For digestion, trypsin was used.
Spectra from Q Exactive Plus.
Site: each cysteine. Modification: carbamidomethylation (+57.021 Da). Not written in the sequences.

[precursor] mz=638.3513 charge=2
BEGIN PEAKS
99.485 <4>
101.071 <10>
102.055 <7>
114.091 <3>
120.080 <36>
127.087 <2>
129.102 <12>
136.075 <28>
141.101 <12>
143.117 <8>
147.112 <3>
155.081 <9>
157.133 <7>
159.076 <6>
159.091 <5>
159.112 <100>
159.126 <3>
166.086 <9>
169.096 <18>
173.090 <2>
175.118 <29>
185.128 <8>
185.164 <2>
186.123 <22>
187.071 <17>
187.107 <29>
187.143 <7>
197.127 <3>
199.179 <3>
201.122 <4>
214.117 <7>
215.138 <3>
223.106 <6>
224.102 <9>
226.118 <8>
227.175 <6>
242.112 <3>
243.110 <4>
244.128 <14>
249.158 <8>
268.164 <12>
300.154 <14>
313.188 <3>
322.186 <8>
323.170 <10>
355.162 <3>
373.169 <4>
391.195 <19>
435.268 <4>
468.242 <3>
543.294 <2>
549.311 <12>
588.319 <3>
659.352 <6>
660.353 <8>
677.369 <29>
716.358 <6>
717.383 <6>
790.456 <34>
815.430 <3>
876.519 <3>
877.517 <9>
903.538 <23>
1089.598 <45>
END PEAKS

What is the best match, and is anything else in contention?
SVGELLQNLFR
Confidence: good, 90%

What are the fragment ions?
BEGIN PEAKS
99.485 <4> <n/a>
101.071 <10> <Q immonium>
102.055 <7> <E immonium>
114.091 <3> <n/a>
120.080 <36> <F immonium>
127.087 <2> <n/a>
129.102 <12> <n/a>
136.075 <28> <n/a>
141.101 <12> <n/a>
143.117 <8> <n/a>
147.112 <3> <n/a>
155.081 <9> <n/a>
157.133 <7> <n/a>
159.076 <6> <internal-GE-CO>
159.091 <5> <n/a>
159.112 <100> <a(2)>
159.126 <3> <n/a>
166.086 <9> <n/a>
169.096 <18> <b(2)-H2O>
173.090 <2> <n/a>
175.118 <29> <y(1)>
185.128 <8> <n/a>
185.164 <2> <n/a>
186.123 <22> <n/a>
187.071 <17> <internal-GE>
187.107 <29> <b(2)>
187.143 <7> <n/a>
197.127 <3> <n/a>
199.179 <3> <internal-LL-CO>
201.122 <4> <n/a>
214.117 <7> <n/a>
215.138 <3> <n/a>
223.106 <6> <n/a>
224.102 <9> <n/a>
226.118 <8> <b(3)-H2O>
227.175 <6> <internal-LL>
242.112 <3> <n/a>
243.110 <4> <n/a>
244.128 <14> <b(3)>
249.158 <8> <n/a>
268.164 <12> <n/a>
300.154 <14> <internal-GEL>
313.188 <3> <n/a>
322.186 <8> <y(2)>
323.170 <10> <n/a>
355.162 <3> <b(4)-H2O>
373.169 <4> <b(4)>
391.195 <19> <n/a>
435.268 <4> <y(3)>
468.242 <3> <b(5)-H2O>
543.294 <2> <n/a>
549.311 <12> <y(4)>
588.319 <3> <n/a>
659.352 <6> <n/a>
660.353 <8> <n/a>
677.369 <29> <y(5)>
716.358 <6> <n/a>
717.383 <6> <n/a>
790.456 <34> <y(6)>
815.430 <3> <n/a>
876.519 <3> <n/a>
877.517 <9> <n/a>
903.538 <23> <y(7)>
1089.598 <45> <y(9)>
END PEAKS

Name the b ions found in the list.
b2, b3 and b4.

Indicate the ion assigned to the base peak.
m/z 159.112: a(2), the first 2 residues (SV), charge 1+, minus CO.

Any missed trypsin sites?
It has none.